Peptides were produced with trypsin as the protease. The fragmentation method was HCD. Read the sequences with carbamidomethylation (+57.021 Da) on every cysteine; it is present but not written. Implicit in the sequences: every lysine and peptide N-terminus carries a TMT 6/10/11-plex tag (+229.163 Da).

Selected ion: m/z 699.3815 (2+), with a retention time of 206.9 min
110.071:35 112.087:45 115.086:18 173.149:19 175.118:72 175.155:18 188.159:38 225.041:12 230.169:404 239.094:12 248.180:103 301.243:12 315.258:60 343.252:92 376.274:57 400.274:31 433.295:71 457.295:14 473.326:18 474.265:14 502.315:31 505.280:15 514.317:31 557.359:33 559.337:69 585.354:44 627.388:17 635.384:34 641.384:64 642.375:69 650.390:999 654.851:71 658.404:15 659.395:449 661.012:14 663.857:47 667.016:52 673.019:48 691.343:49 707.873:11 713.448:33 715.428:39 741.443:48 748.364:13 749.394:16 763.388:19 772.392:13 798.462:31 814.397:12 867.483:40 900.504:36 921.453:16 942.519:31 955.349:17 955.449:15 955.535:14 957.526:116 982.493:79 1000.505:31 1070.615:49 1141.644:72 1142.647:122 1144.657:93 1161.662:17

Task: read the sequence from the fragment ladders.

Precursor at m/z 699.3815 and 2+, hence neutral mass 1396.748 Da.

For the b series, read from the N-terminus and start from a proton (1.007):
b1 343.252: +342.245 = L/I with the terminal +229.16
b2 400.274: +57.022 = G
b3 457.295: +57.021 = G
b4 514.317: +57.022 = G
b5 585.354: +71.037 = A
b6 642.375: +57.021 = G
b7 741.443: +99.068 = V
b8 798.462: +57.019 = G
From the final b ion to the whole peptide (MH+ minus water): 581.28 = a stretch of undetermined residues

That gives LGGGAGVG[581.28]; these steps do not settle the rest. Each L may be isoleucine.

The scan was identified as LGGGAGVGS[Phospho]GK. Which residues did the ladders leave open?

S[Phospho]GK[TMT6plex] accounts for the 581.28 gap (calc. 581.278).
Its calculated mass is 1396.748 Da, and the precursor gives 1396.748.

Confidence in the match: secure
Interpreted peaks:
376.274 → y1
433.295 → y2
343.252 → b1
400.274 → b2
457.295 → b3
514.317 → b4
585.354 → b5
642.375 → b6
741.443 → b7
798.462 → b8
502.315 → y3-H3PO4
559.337 → y4-H3PO4
658.404 → y5-H3PO4
715.428 → y6-H3PO4
900.504 → y9-H3PO4
957.526 → y10-H3PO4
867.483 → b9-H3PO4
315.258 → a1
557.359 → a5
713.448 → a7
650.390 → parent-H3PO4++
230.169 → cleaved tag